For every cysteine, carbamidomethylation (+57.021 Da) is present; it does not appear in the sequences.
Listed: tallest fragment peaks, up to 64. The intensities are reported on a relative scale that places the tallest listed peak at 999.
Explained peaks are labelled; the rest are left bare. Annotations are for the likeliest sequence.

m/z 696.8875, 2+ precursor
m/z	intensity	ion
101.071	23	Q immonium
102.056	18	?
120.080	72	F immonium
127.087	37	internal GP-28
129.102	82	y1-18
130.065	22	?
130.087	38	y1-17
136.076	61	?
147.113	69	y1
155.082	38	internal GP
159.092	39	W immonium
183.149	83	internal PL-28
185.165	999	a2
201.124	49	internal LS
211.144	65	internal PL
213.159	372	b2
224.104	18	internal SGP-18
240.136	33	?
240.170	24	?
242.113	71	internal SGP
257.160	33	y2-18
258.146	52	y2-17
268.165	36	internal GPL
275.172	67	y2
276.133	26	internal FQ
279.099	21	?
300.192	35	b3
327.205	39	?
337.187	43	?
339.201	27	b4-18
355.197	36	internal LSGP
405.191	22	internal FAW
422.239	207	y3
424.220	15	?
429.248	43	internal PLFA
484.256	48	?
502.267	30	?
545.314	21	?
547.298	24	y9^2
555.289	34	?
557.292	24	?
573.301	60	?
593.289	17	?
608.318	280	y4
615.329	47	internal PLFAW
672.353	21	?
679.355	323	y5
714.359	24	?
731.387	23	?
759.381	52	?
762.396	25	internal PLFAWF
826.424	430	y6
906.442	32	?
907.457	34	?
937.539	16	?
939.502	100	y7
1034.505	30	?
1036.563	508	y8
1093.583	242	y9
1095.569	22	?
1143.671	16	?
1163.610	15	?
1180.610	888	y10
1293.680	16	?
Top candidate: VLSGPLFAWFQK
Posterior probability: 99%
Elemental formula: C70H101N15O15
Precursor error: +0.2 ppm
Share of listed intensity explained: 87%
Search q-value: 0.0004
Measured neutral mass: 1391.760 Da
Order not shown by the fragments: V1-L2

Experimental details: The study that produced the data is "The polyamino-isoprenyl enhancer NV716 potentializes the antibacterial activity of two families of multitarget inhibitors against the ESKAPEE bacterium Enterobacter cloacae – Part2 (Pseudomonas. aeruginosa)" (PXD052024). The sample material stems from Pseudomonas aeruginosa BWHPSA046. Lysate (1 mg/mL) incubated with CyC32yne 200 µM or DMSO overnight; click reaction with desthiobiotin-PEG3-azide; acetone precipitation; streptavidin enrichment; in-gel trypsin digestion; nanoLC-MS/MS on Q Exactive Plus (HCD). Protein digestion was performed with trypsin. MS used: Q Exactive Plus. Processing: isotope clusters collapsed and converted to charge 1; other peaks left as measured.